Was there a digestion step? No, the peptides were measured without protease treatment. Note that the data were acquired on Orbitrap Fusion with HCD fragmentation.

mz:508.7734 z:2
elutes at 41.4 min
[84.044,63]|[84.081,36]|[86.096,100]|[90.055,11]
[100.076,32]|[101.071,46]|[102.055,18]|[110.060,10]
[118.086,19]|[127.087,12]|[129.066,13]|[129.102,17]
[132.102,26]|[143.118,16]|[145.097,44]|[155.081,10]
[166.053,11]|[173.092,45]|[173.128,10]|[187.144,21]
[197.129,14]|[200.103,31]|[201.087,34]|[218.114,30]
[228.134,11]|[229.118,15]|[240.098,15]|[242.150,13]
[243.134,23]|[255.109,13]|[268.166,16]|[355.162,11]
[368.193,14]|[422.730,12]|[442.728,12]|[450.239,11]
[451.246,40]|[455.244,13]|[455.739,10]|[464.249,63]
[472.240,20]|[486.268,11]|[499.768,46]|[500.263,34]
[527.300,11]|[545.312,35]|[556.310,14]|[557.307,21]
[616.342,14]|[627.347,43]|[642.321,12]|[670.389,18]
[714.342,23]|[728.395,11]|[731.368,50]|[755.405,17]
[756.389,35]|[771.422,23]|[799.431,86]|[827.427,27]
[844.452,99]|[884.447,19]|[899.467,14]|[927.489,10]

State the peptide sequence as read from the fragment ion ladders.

The precursor ion at m/z 508.7734 carries charge 2+, so its neutral mass is 1015.532 Da.

y ladder from the C-terminus, baseline water + proton = 19.018:
y1 90.055: +71.037 = A
y2 218.114: +128.059 = Q
y? 616.342: +398.228 = a stretch of undetermined residues
y? 731.368: +115.026 = D
y? 844.452: +113.084 = L/I
Last y ion to whole peptide (MH+): 172.09 = a gap that could be A + T

b ladder as read from the N-terminus, with a proton (1.007) as the base:
b2 173.092: +172.085 = a gap that could be A + T
b? 557.307: +384.215 = a stretch of undetermined residues
b? 670.389: +113.082 = L/I
b? 799.431: +129.042 = E
b? 927.489: +128.058 = Q
(MH+ - H2O) less the final b ion: 71.04 = A

Across the two ladders, b 557.307 to the complement of y 616.342: 156.10 = R

What the steps support is <gap 172.085>LDRLEQA; they leave the rest open. Mass does not tell L from I, so L stands for either.

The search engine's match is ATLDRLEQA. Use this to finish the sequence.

172.085 Da is AT, whose residues add up to 172.085.
Peptide mass: 1015.530 Da (calculated).

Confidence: 0.99
Identified fragments: y1 at 90.055; y2 at 218.114; y5 at 616.342; y6 at 731.368; y7 at 844.452; y7^2 at 422.730; b2 at 173.092; b5 at 557.307; b6 at 670.389; b7 at 799.431; b8 at 927.489; b8^2 at 464.249; y2-H2O at 200.103; y2-NH3 at 201.087; y6-NH3 at 714.342; y7-NH3 at 827.427; b2-H2O at 155.081; b3-H2O at 268.166; b8-H2O^2 at 455.244; b8-NH3^2 at 455.739; a2 at 145.097; p-H2O^2 at 499.768; p-NH3^2 at 500.263; int LD at 229.118; int LE at 243.134; int TLDR at 486.268; E-H2O immonium at 84.044; L/I immonium at 86.096; Q immonium at 101.071; E immonium at 102.055